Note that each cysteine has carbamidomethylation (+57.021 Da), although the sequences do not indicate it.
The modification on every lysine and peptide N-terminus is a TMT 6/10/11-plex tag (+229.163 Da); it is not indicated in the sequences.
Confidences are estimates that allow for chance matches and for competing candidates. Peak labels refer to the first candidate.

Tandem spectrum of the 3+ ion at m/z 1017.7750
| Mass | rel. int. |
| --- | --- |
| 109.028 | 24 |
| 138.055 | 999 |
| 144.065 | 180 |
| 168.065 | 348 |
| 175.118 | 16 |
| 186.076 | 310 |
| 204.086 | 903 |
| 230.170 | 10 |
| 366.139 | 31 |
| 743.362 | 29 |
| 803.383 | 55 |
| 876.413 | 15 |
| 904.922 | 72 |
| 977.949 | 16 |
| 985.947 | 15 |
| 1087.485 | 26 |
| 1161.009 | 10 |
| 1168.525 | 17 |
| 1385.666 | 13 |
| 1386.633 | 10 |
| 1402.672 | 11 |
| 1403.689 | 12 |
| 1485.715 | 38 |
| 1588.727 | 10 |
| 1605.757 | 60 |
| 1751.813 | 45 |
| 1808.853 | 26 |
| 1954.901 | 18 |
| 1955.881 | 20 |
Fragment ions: no ion series assigned
Best match: no peptide assigned
Measured neutral mass: 3050.303 Da

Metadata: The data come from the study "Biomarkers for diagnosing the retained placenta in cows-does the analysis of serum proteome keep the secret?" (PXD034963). Taxon: Bos taurus. The proteins underwent trypsin digestion. Mass spectrometer used: Q Exactive.